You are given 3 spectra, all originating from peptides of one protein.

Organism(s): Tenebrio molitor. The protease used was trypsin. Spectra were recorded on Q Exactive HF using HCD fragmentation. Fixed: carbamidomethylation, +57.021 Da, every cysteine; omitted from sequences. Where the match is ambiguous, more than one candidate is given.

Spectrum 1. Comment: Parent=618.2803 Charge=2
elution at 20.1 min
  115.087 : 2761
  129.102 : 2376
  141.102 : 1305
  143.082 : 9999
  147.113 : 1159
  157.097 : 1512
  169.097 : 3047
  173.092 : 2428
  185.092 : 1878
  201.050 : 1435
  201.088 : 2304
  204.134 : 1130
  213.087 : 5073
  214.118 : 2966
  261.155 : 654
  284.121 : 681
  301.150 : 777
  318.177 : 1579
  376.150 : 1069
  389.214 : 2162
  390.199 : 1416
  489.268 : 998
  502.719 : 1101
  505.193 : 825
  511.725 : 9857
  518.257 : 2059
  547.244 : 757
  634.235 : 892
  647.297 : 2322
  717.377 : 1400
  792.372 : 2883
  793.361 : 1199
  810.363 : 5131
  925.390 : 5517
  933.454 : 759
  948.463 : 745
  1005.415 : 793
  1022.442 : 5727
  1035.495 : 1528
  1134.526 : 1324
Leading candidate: AAAPDYEEANGK (0.99)
What each peak is:
- y1, 147.113
- y2, 204.134
- y3, 318.177
- y4, 389.214
- y5, 518.257
- y6, 647.297
- y7, 810.363
- y8, 925.390
- y9, 1022.442
- y9++, 511.725
- y10++, 547.244
- b2, 143.082
- b3, 214.118
- y1-H2O, 129.102
- y3-NH3, 301.150
- y9-NH3, 1005.415
- y9-H2O++, 502.719
- a2, 115.087
- int(AP-CO), 141.102
- int(AP), 169.097
- int(EA-CO), 173.092
- int(PD-CO), 185.092
- int(EA), 201.088
- int(PD), 213.087
- int(PDY), 376.150
- int(PDYE), 505.193
- int(PDYEE), 634.235
Another precursor seems to contribute: VGGSSEVEVNEK (2+), giving b2 157.097, y3 390.199, y4 489.268, y6 717.377, y8 933.454, y11 1134.526

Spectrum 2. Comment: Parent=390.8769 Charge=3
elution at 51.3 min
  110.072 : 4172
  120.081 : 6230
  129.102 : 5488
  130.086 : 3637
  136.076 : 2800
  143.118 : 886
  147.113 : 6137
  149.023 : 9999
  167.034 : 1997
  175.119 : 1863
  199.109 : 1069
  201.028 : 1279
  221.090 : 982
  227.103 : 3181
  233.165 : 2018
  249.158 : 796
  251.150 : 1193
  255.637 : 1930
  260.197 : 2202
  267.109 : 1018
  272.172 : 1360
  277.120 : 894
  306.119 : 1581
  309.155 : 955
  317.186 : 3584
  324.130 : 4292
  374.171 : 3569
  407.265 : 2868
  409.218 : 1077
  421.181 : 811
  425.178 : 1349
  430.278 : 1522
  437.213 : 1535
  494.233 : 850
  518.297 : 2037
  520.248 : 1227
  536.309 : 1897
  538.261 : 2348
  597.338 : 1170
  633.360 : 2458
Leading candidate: GEHLTPEFIK (0.99)
What each peak is:
- y1, 147.113
- y2, 260.197
- y3, 407.265
- y4, 536.309
- y5, 633.360
- y5++, 317.186
- b3, 324.130
- b4, 437.213
- b5, 538.261
- y1-H2O, 129.102
- y1-NH3, 130.086
- y4-H2O, 518.297
- b3-H2O, 306.119
- b5-H2O, 520.248
- b6-H2O++, 309.155
- a4, 409.218
- int(TP), 199.109
- int(PE), 227.103
- int(HL), 251.150
- int(EH), 267.109
- int(EF), 277.120
- int(PEF), 374.171
- imm(H), 110.072
- imm(F), 120.081

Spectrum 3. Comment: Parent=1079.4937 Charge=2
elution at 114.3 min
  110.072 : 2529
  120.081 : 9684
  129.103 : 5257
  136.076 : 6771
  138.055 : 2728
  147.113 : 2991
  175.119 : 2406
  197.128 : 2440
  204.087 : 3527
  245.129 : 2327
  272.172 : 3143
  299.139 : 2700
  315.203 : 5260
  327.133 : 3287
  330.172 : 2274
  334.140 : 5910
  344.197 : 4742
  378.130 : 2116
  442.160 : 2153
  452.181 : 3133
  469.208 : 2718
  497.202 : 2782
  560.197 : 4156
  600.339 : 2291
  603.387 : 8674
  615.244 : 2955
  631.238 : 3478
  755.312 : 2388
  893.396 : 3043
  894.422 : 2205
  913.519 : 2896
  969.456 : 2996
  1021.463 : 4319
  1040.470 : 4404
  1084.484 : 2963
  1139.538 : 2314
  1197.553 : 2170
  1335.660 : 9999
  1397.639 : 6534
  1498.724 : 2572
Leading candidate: FADYYYPVVFGGADYDPAK (0.99)
What each peak is:
- y1, 147.113
- y3, 315.203
- y9, 893.396
- y10, 1040.470
- y11, 1139.538
- y13, 1335.660
- y14, 1498.724
- b3, 334.140
- b4, 497.202
- y1-H2O, 129.103
- a4, 469.208
- int(DYY), 442.160
- imm(F), 120.081
- imm(Y), 136.076

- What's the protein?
  Glutathione S-transferase delta (GSTd1, A0A077CXE3).

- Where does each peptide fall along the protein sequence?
  GEHLTPEFIK (38-47), FADYYYPVVFGGADYDPAK (110-128), AAAPDYEEANGK (190-201).

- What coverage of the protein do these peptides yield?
  19% of the sequence (41 out of 216 residues).